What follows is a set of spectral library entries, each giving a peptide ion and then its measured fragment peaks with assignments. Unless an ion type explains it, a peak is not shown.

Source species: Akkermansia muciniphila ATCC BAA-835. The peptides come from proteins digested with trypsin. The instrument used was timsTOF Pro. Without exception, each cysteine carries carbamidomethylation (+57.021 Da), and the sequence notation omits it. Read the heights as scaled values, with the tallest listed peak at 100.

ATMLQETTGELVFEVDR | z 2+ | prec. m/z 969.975
286.119 [9] [b3-H2O], 290.147 [5] [y2]
304.130 [6] [b3], 389.210 [9] [y3]
417.222 [8] [b4], 518.257 [18] [y4]
527.266 [4] [b5-H2O], 528.245 [3] [b5-NH3]
545.276 [7] [b5], 656.304 [7] [b6-H2O]
665.323 [23] [y5], 674.317 [15] [b6]
757.342 [9] [b7-H2O], 761.873 [3] [y13++]
764.393 [9] [y6], 775.364 [7] [b7]
818.411 [3] [y14++], 858.401 [9] [b8-H2O]
933.428 [3] [b9], 1006.521 [5] [y8]
1063.538 [9] [y9], 1635.817 [7] [y14]
1749.830 [6] [y15-NH3], 1938.944 [100] [parent]
Certainty: 99%

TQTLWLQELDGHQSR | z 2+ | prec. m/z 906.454
230.111 [1] [b2], 313.148 [2] [b3-H2O]
331.160 [2] [b3], 390.212 [1] [y3]
426.229 [4] [b4-H2O], 527.268 [2] [y4]
584.286 [5] [y5], 630.322 [2] [b5]
684.834 [2] [y11++], 699.316 [4] [y6]
725.390 [1] [b6-H2O], 743.394 [1] [b6]
812.395 [4] [y7], 941.435 [3] [y8]
1069.487 [2] [y9], 1182.587 [3] [y10]
1368.664 [2] [y11], 1565.793 [2] [y13-NH3]
1582.790 [5] [y13], 1811.897 [100] [parent]
Certainty: 99%

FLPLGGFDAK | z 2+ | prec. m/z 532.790
218.151 [3] [y2], 233.164 [5] [a2]
261.159 [2] [b2], 333.177 [2] [y3]
358.214 [1] [b3], 377.146 [4] [internal-GGFD]
480.245 [1] [y4], 537.264 [4] [y5]
587.279 [16] [internal-PLGGFD], 594.285 [38] [y6]
689.360 [2] [y7-H2O], 707.370 [24] [y7]
804.423 [100] [y8], 917.506 [2] [y9]
Certainty: 99%

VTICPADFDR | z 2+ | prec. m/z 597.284
296.200 [9] [b3-H2O], 314.209 [4] [b3]
437.210 [5] [y3], 474.236 [4] [b4]
497.223 [5] [y8++], 552.239 [7] [y4]
588.279 [2] [parent-H2O++], 623.273 [13] [y5]
702.319 [3] [y6-H2O], 720.328 [100] [y6]
757.370 [2] [b7], 880.360 [28] [y7]
993.455 [14] [y8]
Certainty: 99%

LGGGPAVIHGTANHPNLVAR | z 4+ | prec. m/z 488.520
268.165 [3] [internal-PAV], 283.140 [4] [internal-GGPA]
325.187 [4] [internal-PNL], 345.224 [5] [y3]
354.214 [4] [a5], 382.208 [5] [b5]
424.252 [3] [internal-PNLV], 453.243 [3] [b6]
458.306 [7] [y4], 546.797 [3] [y10++]
547.296 [3] [y10++ isotope], 552.313 [5] [b7]
572.351 [18] [y5], 634.827 [9] [y12-H2O++]
652.375 [6] [y6-NH3], 669.401 [100] [y6]
806.460 [15] [y7], 920.504 [9] [y8]
991.537 [6] [y9], 1074.575 [4] [y10-H2O]
1092.584 [3] [y10], 1149.611 [43] [y11]
1268.645 [18] [y12-H2O], 1286.667 [73] [y12]
1382.728 [7] [y13-NH3], 1399.748 [44] [y13]
1480.797 [3] [y14-H2O], 1498.818 [18] [y14]
1569.855 [10] [y15], 1666.908 [16] [y16]
1780.951 [13] [y18], 1837.972 [41] [y19]
Certainty: 99%